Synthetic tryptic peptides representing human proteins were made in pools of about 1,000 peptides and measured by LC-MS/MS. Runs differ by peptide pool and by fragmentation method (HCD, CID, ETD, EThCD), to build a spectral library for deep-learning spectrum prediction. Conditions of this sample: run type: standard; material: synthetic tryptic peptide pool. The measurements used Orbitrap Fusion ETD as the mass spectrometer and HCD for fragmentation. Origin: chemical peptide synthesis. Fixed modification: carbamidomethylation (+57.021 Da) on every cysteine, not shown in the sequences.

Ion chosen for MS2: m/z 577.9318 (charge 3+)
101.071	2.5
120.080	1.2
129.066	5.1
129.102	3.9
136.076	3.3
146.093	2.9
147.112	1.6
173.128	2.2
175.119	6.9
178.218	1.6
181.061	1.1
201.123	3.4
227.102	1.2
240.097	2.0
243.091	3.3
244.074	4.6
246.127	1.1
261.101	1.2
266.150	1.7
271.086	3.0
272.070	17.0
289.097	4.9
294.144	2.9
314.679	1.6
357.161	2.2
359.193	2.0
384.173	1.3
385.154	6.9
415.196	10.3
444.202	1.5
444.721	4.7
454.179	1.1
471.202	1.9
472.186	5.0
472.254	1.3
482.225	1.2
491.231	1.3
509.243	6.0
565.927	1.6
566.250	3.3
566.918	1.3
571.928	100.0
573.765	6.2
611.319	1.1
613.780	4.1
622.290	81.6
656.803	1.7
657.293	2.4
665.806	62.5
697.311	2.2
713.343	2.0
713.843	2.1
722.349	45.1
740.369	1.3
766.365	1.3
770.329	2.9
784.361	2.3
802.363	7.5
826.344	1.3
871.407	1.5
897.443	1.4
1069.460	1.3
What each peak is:
a1	101.071
internal LS-28	173.128
y1	175.119
internal LS	201.123
internal PE	227.102
a2	261.101
b2-18	271.086
b2-17	272.070
b2	289.097
y5^2	314.679
b3-18	384.173
b3-17	385.154
y11^3	444.202
y7^2	444.721
b4-18	471.202
b4-17	472.186
y4	472.254
y8^2	509.243
precursor-18^3	571.928
y9^2	573.765
y10-17^2	613.780
y10^2	622.290
y11-18^2	656.803
y11^2	665.806
y12-18^2	713.343
y12-18^2 M+1	713.843
y12^2	722.349
y6-17	740.369
b13-18^2	770.329
y13^2	802.363
b7-18	826.344
y7-17	871.407
Candidate sequences:
  QCLSPEEMERAPER, secure, 99%
Modified residues: only the fixed ones; Order not shown by the fragments: M8-E9, A11-E13